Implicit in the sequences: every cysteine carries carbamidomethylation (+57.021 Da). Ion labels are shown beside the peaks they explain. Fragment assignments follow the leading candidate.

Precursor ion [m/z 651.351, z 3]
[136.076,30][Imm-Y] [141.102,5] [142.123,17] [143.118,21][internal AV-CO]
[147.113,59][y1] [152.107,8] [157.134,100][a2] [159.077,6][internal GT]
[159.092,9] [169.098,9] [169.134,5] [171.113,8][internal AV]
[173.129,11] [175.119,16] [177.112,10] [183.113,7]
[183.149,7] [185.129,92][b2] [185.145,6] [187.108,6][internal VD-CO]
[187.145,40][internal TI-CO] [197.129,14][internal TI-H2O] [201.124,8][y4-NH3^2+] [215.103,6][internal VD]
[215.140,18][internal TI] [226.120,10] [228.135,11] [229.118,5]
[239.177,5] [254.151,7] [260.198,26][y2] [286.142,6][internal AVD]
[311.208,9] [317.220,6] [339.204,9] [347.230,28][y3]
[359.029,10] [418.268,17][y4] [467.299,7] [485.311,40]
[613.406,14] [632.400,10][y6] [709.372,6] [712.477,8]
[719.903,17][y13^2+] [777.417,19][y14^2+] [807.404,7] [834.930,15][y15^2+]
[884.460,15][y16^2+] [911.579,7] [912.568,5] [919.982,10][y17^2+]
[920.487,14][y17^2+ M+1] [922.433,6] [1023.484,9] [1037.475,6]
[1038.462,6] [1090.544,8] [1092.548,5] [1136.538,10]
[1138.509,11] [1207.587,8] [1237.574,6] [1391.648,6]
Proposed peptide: LAVDN[Deamidated]GTRLYTDTIASIK
Reliability: 98%
Other possibilities: nothing close
Chemical formula: C85H142N22O30
Calculated monoisotopic mass: 1951.0262 Da
Intensity explained: 62%
Backbone bonds with an ion: 10 of 17
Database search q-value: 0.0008
Species: Nitrospira moscoviensis
Measured neutral mass: 1951.031 Da
Order not fixed by the main ion series: G6-D12, T13-I14

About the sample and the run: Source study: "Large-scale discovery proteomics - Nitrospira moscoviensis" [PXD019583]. Species sampled: Nitrospira moscoviensis. The sample: strain: M-1; genome: NZ_CP011801.1; material: cells; medium: NOB mineral salts medium with nitrite; setting: membrane bioreactor, steady state; extract: membrane protein fraction (DDM solubilised). Cleavage enzyme: trypsin. Instrument for these spectra: Q Exactive.